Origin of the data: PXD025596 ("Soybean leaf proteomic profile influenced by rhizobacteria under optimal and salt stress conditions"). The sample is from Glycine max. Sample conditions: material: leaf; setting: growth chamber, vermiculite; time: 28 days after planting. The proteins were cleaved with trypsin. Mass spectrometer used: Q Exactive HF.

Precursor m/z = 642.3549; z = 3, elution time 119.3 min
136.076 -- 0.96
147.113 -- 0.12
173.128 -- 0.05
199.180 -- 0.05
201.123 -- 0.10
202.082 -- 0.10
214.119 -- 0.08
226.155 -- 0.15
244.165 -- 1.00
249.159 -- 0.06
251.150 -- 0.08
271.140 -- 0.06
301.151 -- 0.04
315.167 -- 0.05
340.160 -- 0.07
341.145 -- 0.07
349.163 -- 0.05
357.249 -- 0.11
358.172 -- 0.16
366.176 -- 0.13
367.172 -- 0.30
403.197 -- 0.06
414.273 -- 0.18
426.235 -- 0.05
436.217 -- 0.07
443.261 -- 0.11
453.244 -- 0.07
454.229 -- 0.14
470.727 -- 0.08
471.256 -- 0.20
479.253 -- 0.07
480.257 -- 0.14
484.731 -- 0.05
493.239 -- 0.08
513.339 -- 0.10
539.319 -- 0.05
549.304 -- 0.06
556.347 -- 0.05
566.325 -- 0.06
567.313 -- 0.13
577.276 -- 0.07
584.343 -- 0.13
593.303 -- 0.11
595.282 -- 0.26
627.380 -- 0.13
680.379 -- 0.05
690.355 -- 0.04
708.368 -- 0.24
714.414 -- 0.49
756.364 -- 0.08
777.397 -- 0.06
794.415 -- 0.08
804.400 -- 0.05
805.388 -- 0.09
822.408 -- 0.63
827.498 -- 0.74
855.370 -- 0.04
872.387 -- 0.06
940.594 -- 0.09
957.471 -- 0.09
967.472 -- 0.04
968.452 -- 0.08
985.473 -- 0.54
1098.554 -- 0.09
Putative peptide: TQHLDLNYILSNVGLPK [secure]
Modified residues: none | Monoisotopic mass: 1924.0418 Da | Error: +0.5 ppm | Backbone bonds with an ion: 14 of 16 | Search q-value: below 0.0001 | Order taken from the database: T1-H3
Assigned peaks: 244.165 = y2 | 136.076 = Y immonium | 827.498 = y8 | 822.408 = b7 | 985.473 = b8 | 714.414 = y7 | 367.172 = b3 | 595.282 = b5 | 708.368 = b6 | 414.273 = y4 | 358.172 = internal SNVG | 226.155 = y2-H2O | 480.257 = b4 | 627.380 = y6 | 366.176 = internal HLD | 147.113 = y1 | 357.249 = y3 | 201.123 = internal LS | 513.339 = y5 | 202.082 = internal SN | 1098.554 = b9 | 805.388 = b7-NH3 | 794.415 = a7 | 493.239 = b8 2+ | 251.150 = internal HL | 214.119 = internal NV | 968.452 = b8-NH3 | 577.276 = b5-H2O | 271.140 = internal NVG | 403.197 = b7-NH3 2+ | 804.400 = b7-H2O | 349.163 = b3-H2O | 484.731 = b8-NH3 2+ | 315.167 = internal LSN | 173.128 = internal LS-CO | 690.355 = b6-H2O | 301.151 = internal SNV | 967.472 = b8-H2O